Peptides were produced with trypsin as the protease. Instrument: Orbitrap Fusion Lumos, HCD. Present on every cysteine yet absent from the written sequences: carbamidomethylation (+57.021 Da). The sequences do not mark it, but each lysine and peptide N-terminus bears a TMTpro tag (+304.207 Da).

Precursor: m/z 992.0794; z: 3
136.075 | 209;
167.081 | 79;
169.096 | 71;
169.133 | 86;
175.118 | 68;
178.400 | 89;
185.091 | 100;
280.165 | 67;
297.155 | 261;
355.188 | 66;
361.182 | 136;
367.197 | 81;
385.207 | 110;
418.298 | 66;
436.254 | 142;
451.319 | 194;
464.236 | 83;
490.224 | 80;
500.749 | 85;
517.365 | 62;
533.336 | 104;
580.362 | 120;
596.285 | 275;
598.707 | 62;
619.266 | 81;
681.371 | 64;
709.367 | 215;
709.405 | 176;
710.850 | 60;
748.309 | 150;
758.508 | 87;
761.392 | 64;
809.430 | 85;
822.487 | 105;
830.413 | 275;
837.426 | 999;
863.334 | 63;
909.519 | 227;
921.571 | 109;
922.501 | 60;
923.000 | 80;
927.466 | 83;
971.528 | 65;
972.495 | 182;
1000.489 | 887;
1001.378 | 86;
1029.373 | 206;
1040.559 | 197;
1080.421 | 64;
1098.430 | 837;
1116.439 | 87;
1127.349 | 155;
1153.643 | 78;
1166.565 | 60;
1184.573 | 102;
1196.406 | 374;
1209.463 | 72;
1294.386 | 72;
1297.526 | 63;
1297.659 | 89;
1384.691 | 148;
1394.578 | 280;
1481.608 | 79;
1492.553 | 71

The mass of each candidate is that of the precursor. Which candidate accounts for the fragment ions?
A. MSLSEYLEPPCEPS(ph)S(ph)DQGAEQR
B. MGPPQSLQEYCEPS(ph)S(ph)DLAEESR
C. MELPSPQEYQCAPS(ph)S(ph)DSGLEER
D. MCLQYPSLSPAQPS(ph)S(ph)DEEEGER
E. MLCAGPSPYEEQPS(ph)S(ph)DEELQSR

D fits best. b and y ions matched: 2 for A, 2 for B, 2 for C, 15 for D and 5 for E.

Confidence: almost certain
Matched peaks: 136.075 imm(Y); 167.081 int PS-H2O; 169.096 int PA; 175.118 y1; 185.091 int PS; 297.155 int PAQ; 361.182 y3; 385.207 int PSLS; 436.254 b1; 490.224 y4; 596.285 b2; 598.707 y10-H3PO4++; 619.266 y5; 681.371 a3; 709.367 b3; 748.309 y6; 809.430 a4; 837.426 b4; 863.334 y7; 972.495 a5; 1000.489 b5; 1166.565 b7-H2O; 1184.573 b7; 1196.406 y10-H3PO4; 1294.386 y10; 1297.659 b8; 1384.691 b9; 1492.553 y13-H3PO4